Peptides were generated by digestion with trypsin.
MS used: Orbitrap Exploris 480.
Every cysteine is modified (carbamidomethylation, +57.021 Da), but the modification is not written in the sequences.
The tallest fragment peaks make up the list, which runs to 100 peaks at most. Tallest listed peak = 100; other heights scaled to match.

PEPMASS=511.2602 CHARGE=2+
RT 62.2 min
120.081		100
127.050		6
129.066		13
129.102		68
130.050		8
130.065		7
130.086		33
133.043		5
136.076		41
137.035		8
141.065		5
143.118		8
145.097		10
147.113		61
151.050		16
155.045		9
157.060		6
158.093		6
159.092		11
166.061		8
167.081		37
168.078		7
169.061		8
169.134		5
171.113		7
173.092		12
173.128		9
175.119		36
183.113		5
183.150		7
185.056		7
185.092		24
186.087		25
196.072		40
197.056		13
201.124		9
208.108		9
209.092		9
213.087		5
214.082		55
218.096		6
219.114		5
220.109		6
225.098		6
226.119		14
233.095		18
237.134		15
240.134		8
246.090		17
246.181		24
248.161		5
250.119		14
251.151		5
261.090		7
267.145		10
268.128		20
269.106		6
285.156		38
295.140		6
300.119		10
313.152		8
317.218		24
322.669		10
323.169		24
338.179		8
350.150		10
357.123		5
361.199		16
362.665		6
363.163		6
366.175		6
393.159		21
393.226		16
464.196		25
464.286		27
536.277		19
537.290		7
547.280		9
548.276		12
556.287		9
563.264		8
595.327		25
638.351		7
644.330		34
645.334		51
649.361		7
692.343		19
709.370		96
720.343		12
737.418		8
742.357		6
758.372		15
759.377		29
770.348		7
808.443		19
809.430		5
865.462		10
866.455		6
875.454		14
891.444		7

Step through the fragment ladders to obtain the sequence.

Precursor m/z 511.2602, charge 2+, neutral mass 1020.506 Da.

Series: y; read from: C-terminus; start: water plus a proton (19.018):
y1 147.113: +128.095 = K
y2 246.181: +99.068 = V
y3 317.218: +71.037 = A
y4 464.286: +147.068 = F
y5 595.327: +131.041 = M
y6 709.370: +114.043 = N
y7 808.443: +99.073 = V
y8 865.462: +57.019 = G
MH+ - last y ion: 156.05 = N with the terminal +42.01

b series, N-terminal end first, starting from the mass of a proton (1.007):
b1 157.060: +156.053 = N with the terminal +42.01
b2 214.082: +57.022 = G
b3 313.152: +99.070 = V

Calculated mass 1020.506 Da; matched peptide (ac)-NGVNMFAVK.

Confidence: very likely, 85%
Fragment annotation:
imm(F) 120.081
a_1 129.066
y_1-H2O 129.102
y_1-NH3 130.086
y_1 147.113
b_1 157.060
a_2 186.087
b_2-H2O 196.072
b_2-NH3 197.056
b_2 214.082
y_2 246.181
a_3 285.156
b_3-H2O 295.140
b_3 313.152
y_3 317.218
NMF internal 393.159
NMFA internal 464.196
y_4 464.286
y_5 595.327
y_6-NH3 692.343
y_6 709.370
y_7 808.443
y_8 865.462